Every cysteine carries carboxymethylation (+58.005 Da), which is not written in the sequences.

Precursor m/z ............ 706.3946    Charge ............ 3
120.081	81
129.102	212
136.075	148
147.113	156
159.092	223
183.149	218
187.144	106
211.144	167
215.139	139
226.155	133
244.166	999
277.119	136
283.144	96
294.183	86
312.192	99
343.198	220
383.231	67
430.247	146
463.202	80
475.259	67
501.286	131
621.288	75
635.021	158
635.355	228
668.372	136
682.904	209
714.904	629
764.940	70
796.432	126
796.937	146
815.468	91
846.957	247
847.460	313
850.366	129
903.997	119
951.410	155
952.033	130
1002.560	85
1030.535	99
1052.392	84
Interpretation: LTPITYPQGLAM[Oxidation]AKEIGAVK
Match confidence: 90%
Modifications: oxidation on M12; Chemical formula: C96H161N23O28S; Matched intensity: 67%; Bond coverage: 8 of 19; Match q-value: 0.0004; Source protein: Ras-related C3 botulinum toxin substrate 1 (RAC1, P63000); Organism: Homo sapiens; Measured neutral mass: 2116.162 Da; Residues whose order the peaks leave open: P7-E15, I16-V19
Fragment annotation: y1+ 147.113, y5++ 244.166, y14++ 714.904, y15++ 796.432, y16++ 846.957, y18++ 952.033, y18+++ 635.021, y19++ 1002.560, b2+ 215.139, b3+ 312.192, y1-H2O+ 129.102, y14-CH4SO++ 682.904, b3-H2O+ 294.183, a2+ 187.144, internal-PI-CO 183.149, internal-PI 211.144, internal-PITY 475.259, imm(Y) 136.075, y18+++ 13C 635.355, y15++ 13C 796.937, y16++ 13C 847.460

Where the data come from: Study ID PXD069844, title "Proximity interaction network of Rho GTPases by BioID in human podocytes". Species sampled: Homo sapiens. Conditions of this sample: material: immortalized podocytes, streptavidin pulldown; treatment: BioID bait Rac1; genotype: nucleotide-free mutant. The digestion used trypsin. MS used: Orbitrap Fusion.